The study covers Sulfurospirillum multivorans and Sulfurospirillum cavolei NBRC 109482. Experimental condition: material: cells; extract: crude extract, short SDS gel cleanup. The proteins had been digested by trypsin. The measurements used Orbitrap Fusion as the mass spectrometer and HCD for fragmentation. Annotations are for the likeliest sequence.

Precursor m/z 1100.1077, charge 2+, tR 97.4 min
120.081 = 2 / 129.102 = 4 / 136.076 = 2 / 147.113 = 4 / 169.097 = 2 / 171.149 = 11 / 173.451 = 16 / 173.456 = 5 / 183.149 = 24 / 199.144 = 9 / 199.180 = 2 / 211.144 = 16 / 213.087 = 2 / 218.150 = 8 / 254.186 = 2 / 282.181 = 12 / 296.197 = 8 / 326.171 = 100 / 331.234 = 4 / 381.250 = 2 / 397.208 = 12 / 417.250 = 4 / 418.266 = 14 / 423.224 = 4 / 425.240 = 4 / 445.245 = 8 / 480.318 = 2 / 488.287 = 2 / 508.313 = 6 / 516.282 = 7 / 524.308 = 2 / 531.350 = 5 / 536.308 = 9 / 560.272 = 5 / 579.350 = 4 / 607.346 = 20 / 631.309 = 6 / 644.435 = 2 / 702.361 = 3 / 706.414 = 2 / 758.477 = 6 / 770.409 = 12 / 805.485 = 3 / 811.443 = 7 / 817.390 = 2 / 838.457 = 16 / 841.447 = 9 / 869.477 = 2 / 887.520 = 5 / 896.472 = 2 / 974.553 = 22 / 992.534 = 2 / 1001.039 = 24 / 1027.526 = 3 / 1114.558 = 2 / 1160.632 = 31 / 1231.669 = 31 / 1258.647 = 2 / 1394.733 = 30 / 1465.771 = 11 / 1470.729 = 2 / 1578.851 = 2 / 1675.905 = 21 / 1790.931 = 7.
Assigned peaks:
* 129.10 = y1-18
* 136.08 = imm. Y
* 147.11 = y1
* 171.15 = a2
* 183.15 = int(PI-28)
* 199.14 = b2
* 211.14 = int(PI)
* 213.09 = int(DP)
* 218.15 = y2
* 282.18 = int(PLA)
* 296.20 = b3
* 326.17 = int(PID)
* 331.23 = y3
* 397.21 = int(DPLA)
* 418.27 = y4
* 423.22 = int(PIDP)
* 425.24 = int(VPID)
* 445.25 = int(PLAY)
* 516.28 = int(PLAYA)
* 524.31 = b5
* 531.35 = y5
* 536.31 = int(PIDPL)
* 607.35 = int(PIDPLA)
* 644.44 = y6
* 702.36 = int(PLAYAW)
* 758.48 = y7
* 805.49 = b8
* 838.46 = y15^2
* 887.52 = y8
* 974.55 = y9
* 992.53 = y18-17^2
* 1001.04 = y18^2
* 1160.63 = y10
* 1231.67 = y11
* 1394.73 = y12
* 1465.77 = y13
* 1578.85 = y14
* 1675.91 = y15
* 1790.93 = y16
Top hit: VVPIDPLAYAWSENLLSIAK
P(correct): 0.99
Mods: none
Formula: C104H163N23O29
Calculated monoisotopic mass: 2198.1987 Da
Error: +1.0 ppm
Intensity explained: 83%
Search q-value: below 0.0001
Source protein: Manganese/zinc/iron chelate uptake transporter (MZT) family, periplasmic-binding protein (SMUL_0188, A0AA86DYA4)
Residues: 266-285
Precursor neutral mass: 2198.201 Da